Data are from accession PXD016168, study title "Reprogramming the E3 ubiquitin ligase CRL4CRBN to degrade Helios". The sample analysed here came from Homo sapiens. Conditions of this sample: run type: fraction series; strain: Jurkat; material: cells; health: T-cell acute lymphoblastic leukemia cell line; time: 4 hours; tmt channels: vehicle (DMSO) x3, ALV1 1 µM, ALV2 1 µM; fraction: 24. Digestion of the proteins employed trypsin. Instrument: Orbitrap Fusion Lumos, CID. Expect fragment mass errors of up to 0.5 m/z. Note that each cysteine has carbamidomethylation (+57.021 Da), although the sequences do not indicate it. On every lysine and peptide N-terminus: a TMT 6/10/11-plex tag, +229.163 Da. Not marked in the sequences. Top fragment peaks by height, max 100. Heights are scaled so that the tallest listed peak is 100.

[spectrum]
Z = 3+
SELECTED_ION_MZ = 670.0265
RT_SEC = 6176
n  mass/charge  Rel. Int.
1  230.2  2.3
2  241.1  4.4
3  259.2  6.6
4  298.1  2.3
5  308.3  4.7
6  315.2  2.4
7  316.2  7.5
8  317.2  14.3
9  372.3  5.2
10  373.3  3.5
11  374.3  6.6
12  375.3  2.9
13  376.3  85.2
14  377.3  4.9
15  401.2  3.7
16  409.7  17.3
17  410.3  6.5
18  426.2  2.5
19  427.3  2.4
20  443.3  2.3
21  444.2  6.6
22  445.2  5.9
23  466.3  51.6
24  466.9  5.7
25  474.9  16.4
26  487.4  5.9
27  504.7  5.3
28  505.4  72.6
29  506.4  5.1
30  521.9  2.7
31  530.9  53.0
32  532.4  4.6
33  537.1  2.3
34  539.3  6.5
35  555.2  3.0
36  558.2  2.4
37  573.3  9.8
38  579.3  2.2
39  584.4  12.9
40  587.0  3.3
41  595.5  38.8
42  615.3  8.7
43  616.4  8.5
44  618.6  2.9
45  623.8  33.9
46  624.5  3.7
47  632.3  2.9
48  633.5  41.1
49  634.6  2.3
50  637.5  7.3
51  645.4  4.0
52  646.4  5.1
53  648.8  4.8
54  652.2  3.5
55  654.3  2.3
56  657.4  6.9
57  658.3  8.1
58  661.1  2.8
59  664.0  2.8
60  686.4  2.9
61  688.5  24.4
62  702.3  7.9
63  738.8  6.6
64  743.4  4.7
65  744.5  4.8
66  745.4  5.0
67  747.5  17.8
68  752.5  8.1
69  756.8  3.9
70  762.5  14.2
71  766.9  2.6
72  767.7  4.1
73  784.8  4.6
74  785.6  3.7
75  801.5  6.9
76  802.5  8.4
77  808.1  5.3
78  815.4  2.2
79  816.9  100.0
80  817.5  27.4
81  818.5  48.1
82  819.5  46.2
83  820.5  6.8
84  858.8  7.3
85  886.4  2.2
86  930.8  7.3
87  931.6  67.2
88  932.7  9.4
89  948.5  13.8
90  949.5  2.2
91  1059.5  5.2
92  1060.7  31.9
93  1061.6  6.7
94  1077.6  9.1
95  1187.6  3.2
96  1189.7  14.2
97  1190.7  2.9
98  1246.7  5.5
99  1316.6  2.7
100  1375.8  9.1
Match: SPGLYAIEEGEQEK
Est. probability: 99%
PTMs: only the fixed ones; Molecular formula: C83[13C]8H144N18[15N]2O30; Backbone bonds with an ion: 10 of 13; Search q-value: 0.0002; Stretches of unproven order: S1-L4
Peak labels: 816.9 (b13 2+) | 376.3 (y1) | 505.4 (y2) | 931.6 (b7) | 530.9 (b8 2+) | 466.3 (b7 2+) | 818.5 (b6) | 819.5 (y5) | 633.5 (y3) | 595.5 (b9 2+) | 623.8 (b10 2+) | 1060.7 (b8) | 688.5 (b11 2+) | 747.5 (b5) | 474.9 (y6 2+) | 317.2 (b1 or y3 2+) | 762.5 (y4) | 1189.7 (b9) | 948.5 (y6) | 584.4 (b4) | 932.7 (b7 isotope) | 1077.6 (y7) | 1375.8 (b11) | 802.5 (y5-NH3) | 752.5 (b12 2+) | 820.5 (y5 isotope) | 1061.6 (b8 isotope) | 487.4 (y2-H2O) | 1246.7 (b10) | 506.4 (y2 isotope) | 377.3 (y1 isotope) | 744.5 (y4-H2O) | 634.6 (y3 isotope) | 443.3 (a3) | 949.5 (y6 isotope)